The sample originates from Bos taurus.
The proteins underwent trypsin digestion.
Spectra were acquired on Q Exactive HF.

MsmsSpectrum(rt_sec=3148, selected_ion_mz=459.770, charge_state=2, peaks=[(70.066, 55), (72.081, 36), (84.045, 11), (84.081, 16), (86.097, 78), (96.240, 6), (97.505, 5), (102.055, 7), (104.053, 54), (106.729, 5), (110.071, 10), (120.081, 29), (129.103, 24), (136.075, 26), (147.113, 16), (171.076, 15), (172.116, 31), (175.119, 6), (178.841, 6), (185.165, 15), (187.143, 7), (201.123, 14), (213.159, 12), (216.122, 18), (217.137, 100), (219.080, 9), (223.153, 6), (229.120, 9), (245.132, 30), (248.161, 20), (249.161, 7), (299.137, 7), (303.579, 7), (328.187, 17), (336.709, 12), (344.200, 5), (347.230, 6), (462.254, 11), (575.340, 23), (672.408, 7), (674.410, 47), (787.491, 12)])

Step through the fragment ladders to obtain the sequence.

At charge 2+, a precursor m/z of 459.770 gives a neutral mass of 917.525 Da.

y series (read from the C-terminus; start 19.018, water plus a proton):
y1 147.113: +128.095 = K
y2 248.161: +101.048 = T
y3 347.230: +99.069 = V
y4 462.254: +115.024 = D
y5 575.340: +113.086 = L/I
y6 674.410: +99.070 = V
y7 787.491: +113.081 = L/I
Subtract the last y ion from the whole peptide (MH+): 131.04 = M

b-ion series, N-terminus onward, starting at 1.007 (a proton):
b2 245.132: +244.125 = maybe F + P, or L/I + M; order not shown
b3 344.200: +99.068 = V

Matched peptide: MLVIDVTK. Calculated mass: 917.526 Da. Note that the steps do not separate L from I.

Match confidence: 0.99
Marked peaks:
72.081: immonium V
84.081: immonium K-NH3
86.097: immonium L/I
104.053: immonium M
129.103: y1-H2O
147.113: y1
185.165: internal LV-CO
201.123: internal VT
213.159: internal LV
217.137: a2
229.120: internal ID
245.132: b2
248.161: y2
328.187: internal VID
344.200: b3
347.230: y3
462.254: y4
575.340: y5
674.410: y6
787.491: y7